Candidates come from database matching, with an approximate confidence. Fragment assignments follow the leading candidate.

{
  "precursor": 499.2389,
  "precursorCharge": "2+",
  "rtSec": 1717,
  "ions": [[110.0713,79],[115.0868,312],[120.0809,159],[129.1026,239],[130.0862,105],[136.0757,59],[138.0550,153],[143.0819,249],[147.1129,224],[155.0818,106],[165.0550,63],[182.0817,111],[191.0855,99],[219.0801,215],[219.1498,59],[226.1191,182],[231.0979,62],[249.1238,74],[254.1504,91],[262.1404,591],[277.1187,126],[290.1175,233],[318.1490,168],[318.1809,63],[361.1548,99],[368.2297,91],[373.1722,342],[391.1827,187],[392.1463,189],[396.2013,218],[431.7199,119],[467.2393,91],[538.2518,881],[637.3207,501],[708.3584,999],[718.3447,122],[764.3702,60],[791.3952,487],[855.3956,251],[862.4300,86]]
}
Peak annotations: 115.0868 a2; 120.0809 imm(F); 129.1026 y1-H2O; 130.0862 y1-NH3; 143.0819 b2; 147.1129 y1; 191.0855 internal AM(ox)-CO; 219.0801 internal AM(ox); 226.1191 b3-CH4SO; 249.1238 internal FE-CO; 262.1404 y2; 277.1187 internal FE; 290.1175 b3; 318.1490 internal M(ox)AV; 318.1809 internal AVF; 361.1548 b4; 373.1722 y3-H2O; 391.1827 y3; 392.1463 internal FED; 467.2393 parent-CH4SO++; 538.2518 y4; 637.3207 y5; 708.3584 y6; 791.3952 y7-CH4SO; 855.3956 y7; 862.4300 y8-CH4SO
ID: AAM(ox)AVFEDK
Certainty: 0.99
Mods: oxidation on M3 | Intensity explained: 84% | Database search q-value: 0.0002 | Taxon: Homo sapiens | Measured neutral mass: 996.463 Da | Order not shown by the fragments: none

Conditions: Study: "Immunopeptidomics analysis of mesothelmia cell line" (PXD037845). Sample origin: Homo sapiens. Cryomilled cells lysed in IGEPAL buffer; HLA-I complexes captured with W6/32 antibody, eluted with 10% acetic acid, RP-HPLC fractionated into 48 fractions concatenated to 10; nanoLC C18 Orbitrap Fusion DDA, HCD, no enzyme. Enzyme field: none; sample not digested. Instrument used: Orbitrap Fusion.